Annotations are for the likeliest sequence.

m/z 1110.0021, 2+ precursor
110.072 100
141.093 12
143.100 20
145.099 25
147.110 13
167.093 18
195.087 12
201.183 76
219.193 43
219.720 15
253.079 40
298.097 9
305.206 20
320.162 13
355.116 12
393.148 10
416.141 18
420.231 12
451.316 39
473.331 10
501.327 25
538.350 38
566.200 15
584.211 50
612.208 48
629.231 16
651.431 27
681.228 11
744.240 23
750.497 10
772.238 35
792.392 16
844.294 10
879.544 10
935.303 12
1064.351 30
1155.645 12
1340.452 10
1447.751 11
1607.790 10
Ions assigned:
110.072: Imm-H
167.093: int. GH-CO
195.087: int. GH
298.097: int. HC[Carbamidomethyl]
355.116: int. GHC[Carbamidomethyl]
451.316: y1
538.350: y2
584.211: a5
612.208: b5
651.431: y3
744.240: a6
750.497: y4
772.238: b6
879.544: y5
935.303: b7
1064.351: b8
1155.645: y7
1340.452: b10
1447.751: y9
1607.790: y10
Match: [Acetyl]-MEDGHC[Carbamidomethyl]YEFEEVLSK[iTRAQ8plex] [99%]
Modifications: acetylation on the N-terminus, carbamidomethylation on C6 and an iTRAQ 8-plex tag on K15
Elemental formula: C89[13C]7H143N22[15N]O33S2
Calculated mass: 2217.9865 Da
Cleavages seen: 9 of 14
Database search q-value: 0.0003
Precursor neutral mass: 2217.990 Da

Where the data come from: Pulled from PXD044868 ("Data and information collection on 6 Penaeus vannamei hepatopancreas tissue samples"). Derived from Penaeus vannamei. Recorded for this sample: material: hepatopancreas; treatment: white spot syndrome virus infection; time: 12 h post infection. Peptides were generated by digestion with trypsin. Recorded on Q Exactive HF.